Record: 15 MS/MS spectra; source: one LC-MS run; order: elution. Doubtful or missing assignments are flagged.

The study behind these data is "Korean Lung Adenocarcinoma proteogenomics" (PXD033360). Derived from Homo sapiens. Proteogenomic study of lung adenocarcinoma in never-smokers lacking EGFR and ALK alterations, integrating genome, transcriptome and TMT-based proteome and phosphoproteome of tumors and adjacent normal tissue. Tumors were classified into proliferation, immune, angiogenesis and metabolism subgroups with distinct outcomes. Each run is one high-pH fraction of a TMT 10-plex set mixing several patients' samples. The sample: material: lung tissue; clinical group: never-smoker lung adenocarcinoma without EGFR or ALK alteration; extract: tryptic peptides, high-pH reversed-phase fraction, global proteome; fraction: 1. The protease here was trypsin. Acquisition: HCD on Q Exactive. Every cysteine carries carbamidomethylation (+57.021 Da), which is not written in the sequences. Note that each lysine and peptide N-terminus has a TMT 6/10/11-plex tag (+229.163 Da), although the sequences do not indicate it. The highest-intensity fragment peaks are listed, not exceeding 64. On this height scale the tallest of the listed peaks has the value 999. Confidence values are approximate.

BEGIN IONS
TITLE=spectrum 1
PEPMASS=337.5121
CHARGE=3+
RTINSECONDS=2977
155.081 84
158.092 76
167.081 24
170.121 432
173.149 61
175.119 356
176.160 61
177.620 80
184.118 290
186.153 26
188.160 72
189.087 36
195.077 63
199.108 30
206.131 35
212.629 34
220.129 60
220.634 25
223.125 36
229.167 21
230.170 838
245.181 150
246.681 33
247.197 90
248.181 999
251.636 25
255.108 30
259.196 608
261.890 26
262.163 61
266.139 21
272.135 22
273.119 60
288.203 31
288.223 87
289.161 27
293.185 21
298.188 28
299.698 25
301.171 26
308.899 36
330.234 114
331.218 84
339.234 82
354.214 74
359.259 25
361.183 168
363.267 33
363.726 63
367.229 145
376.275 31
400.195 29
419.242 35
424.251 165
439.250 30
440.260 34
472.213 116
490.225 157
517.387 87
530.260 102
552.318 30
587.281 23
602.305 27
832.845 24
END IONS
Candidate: HGPEADR
P(correct): 65%
Identified fragments: y1 175.12, y3 361.18, y4 490.23, y5 587.28, b1 367.23, b1²⁺ 184.12, b2 424.25, b2²⁺ 212.63, y1-NH3 158.09, y2-H2O 272.14, y2-NH3 273.12, y4-H2O 472.21, a1 339.23, whole tag 230.17

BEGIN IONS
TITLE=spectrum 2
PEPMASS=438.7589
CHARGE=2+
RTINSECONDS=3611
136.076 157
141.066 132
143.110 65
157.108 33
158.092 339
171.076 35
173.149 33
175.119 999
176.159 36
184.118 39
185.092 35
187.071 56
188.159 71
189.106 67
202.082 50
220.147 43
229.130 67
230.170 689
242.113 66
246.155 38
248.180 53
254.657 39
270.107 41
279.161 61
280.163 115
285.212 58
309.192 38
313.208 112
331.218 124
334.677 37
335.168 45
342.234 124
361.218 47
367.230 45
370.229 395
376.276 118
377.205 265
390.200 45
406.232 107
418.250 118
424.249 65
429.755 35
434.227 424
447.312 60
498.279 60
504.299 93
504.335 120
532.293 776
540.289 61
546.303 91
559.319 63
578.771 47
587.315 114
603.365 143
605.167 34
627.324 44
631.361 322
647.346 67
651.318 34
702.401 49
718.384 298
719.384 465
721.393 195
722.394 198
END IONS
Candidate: unassigned

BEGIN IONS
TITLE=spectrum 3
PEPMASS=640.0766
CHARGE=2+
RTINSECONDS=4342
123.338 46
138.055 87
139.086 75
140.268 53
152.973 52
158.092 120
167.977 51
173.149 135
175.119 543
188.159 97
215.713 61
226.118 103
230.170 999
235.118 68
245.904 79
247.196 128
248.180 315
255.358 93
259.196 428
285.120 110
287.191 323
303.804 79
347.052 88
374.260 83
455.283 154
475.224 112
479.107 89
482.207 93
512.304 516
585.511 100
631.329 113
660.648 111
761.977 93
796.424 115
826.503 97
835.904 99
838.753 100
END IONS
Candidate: unidentified

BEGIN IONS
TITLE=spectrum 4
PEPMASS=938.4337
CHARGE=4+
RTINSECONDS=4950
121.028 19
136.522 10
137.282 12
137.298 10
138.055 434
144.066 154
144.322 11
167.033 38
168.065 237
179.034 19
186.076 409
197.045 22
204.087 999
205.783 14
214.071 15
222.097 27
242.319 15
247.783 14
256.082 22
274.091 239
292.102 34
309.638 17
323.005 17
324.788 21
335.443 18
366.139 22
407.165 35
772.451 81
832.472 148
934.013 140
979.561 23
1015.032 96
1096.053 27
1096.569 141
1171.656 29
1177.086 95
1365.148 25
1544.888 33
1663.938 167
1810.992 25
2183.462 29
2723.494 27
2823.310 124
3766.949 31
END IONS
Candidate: no confident match

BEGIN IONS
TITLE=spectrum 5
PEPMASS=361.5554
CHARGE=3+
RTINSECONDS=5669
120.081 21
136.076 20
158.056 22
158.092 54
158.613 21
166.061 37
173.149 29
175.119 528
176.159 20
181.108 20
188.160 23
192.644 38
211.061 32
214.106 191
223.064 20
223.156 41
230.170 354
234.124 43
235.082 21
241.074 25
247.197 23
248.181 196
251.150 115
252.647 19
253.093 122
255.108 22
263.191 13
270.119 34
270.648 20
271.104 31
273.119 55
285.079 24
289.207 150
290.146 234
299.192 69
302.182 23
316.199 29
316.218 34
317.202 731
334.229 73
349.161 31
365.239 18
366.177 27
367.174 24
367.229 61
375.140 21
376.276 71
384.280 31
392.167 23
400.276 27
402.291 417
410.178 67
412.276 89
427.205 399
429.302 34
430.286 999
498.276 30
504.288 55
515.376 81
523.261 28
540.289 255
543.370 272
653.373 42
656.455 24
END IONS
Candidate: unknown

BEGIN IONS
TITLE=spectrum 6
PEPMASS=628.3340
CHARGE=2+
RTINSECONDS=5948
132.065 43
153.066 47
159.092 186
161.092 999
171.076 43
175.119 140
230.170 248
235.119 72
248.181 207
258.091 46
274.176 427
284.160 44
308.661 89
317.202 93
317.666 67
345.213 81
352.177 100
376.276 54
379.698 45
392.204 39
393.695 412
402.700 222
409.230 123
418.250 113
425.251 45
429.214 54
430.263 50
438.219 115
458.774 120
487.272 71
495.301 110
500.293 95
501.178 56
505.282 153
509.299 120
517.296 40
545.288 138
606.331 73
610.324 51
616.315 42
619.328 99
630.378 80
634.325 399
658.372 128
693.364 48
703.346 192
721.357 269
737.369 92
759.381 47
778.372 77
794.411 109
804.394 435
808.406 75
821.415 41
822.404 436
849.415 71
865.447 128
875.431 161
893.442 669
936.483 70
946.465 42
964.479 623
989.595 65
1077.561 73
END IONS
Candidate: no peptide assigned

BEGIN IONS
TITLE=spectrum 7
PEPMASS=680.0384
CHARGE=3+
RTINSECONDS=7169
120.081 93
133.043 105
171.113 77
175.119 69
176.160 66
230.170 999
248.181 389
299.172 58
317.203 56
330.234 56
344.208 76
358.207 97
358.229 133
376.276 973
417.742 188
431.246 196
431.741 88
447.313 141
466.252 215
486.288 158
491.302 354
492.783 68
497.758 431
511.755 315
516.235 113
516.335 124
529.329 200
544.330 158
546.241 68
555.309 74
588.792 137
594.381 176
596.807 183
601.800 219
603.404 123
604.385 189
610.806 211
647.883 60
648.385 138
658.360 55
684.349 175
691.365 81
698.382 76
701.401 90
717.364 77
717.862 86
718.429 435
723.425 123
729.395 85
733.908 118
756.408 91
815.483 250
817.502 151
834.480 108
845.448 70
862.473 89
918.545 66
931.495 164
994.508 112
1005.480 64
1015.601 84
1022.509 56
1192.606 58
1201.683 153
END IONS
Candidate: unknown

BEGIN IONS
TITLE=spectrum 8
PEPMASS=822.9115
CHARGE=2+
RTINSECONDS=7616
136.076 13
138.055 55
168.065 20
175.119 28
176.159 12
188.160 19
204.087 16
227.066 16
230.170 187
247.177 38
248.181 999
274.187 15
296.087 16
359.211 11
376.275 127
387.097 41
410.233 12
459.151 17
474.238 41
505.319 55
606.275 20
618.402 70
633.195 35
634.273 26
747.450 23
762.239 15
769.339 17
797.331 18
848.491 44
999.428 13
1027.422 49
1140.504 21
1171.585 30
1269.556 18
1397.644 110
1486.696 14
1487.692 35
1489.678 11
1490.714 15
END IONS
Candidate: ESGM[+15.9949]TM[+15.9949]EELK
P(correct): 20%
Alternatives: ESGM[+15.9949]TM[+15.9949]ELEK, 10%
The order of two neighbouring residues is in doubt.
Identified fragments, taking the likeliest candidate: y1 376.28, y3 618.40, y4 747.45, b1 359.21, b7 1027.42, b9 1269.56, a7 999.43, whole tag 230.17

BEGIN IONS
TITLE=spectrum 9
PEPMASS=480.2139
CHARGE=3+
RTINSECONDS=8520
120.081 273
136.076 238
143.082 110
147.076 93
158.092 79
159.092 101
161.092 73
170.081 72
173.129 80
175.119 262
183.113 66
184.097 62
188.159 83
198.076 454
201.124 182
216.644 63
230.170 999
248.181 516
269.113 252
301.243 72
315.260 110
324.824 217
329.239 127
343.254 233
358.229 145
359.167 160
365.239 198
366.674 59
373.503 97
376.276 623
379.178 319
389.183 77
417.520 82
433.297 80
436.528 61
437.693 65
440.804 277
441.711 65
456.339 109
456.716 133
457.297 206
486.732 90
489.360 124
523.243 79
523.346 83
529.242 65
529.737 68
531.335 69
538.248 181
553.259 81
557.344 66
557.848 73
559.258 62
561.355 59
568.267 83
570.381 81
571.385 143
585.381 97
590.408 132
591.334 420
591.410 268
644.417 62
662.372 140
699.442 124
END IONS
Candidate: no confident match

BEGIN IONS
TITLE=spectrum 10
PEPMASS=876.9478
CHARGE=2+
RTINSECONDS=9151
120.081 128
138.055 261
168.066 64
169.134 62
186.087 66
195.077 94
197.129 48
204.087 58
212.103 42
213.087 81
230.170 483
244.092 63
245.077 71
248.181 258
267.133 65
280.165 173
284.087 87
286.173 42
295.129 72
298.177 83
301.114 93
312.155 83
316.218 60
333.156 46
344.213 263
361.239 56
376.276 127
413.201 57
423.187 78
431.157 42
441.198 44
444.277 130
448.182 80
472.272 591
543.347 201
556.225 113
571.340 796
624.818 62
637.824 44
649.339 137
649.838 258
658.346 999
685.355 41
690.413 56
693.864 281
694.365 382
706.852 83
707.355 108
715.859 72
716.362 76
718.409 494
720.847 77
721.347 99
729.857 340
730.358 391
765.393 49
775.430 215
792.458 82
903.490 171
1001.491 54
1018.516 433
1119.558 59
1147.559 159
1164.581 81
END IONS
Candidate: unassigned

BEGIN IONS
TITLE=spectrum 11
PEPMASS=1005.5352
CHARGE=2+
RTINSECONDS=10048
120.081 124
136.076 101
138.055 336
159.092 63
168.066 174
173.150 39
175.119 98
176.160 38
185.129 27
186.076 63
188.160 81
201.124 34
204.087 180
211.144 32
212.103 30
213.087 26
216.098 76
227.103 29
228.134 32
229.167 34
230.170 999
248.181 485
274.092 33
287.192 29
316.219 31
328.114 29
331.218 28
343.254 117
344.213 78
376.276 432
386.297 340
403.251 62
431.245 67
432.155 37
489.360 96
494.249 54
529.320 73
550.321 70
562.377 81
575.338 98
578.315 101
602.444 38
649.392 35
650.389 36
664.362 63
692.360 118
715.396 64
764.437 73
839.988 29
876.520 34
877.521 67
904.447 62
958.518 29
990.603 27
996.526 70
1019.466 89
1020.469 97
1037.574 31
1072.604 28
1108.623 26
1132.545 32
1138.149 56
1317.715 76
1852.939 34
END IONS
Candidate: none found

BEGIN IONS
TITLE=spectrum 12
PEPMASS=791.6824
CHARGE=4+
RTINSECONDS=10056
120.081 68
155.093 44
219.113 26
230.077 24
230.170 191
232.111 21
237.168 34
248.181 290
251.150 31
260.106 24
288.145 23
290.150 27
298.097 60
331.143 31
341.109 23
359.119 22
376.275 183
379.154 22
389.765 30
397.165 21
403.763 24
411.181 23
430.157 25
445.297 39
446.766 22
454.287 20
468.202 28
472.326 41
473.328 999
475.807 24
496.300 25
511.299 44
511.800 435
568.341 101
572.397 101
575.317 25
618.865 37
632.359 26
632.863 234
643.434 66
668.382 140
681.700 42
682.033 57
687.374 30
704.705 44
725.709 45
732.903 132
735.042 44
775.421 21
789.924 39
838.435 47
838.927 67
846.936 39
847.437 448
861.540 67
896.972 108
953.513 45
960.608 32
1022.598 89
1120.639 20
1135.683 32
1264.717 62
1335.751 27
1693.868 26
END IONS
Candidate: no peptide assigned

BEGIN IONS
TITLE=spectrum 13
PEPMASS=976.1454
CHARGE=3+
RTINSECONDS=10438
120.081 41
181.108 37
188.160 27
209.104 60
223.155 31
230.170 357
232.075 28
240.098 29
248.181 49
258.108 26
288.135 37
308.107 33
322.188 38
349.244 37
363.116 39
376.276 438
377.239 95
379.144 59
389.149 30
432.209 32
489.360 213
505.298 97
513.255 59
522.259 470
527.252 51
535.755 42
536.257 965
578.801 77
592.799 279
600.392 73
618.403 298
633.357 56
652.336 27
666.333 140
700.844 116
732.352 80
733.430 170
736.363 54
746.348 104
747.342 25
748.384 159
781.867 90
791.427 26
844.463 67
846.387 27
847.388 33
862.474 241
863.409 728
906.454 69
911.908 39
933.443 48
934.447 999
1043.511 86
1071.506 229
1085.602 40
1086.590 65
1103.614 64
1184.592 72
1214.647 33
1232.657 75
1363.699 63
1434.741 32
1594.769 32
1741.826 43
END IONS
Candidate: unidentified

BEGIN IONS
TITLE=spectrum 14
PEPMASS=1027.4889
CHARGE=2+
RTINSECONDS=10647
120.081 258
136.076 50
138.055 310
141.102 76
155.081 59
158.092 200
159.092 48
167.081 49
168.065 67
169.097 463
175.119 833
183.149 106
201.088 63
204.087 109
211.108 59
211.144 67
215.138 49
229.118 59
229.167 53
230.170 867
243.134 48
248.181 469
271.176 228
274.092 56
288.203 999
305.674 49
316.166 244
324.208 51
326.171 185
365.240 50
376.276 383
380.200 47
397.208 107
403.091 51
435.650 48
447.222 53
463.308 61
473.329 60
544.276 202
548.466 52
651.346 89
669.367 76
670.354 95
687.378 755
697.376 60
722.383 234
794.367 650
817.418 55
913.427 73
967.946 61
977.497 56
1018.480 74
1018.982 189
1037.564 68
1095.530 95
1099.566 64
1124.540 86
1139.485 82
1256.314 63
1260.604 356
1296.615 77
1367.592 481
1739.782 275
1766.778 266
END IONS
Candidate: no reliable match

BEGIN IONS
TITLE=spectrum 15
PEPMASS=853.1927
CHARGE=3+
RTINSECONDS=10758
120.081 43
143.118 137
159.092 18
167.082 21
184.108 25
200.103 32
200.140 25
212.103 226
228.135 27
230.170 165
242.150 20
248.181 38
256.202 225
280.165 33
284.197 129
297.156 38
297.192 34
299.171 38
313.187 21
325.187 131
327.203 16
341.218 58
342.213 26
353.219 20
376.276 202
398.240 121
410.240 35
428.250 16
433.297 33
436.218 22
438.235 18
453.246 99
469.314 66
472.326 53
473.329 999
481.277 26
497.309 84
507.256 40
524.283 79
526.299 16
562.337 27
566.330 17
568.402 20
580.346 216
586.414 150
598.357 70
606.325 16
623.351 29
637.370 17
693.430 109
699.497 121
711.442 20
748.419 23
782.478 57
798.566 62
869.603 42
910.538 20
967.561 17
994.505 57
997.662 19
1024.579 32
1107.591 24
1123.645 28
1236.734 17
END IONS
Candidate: no reliable match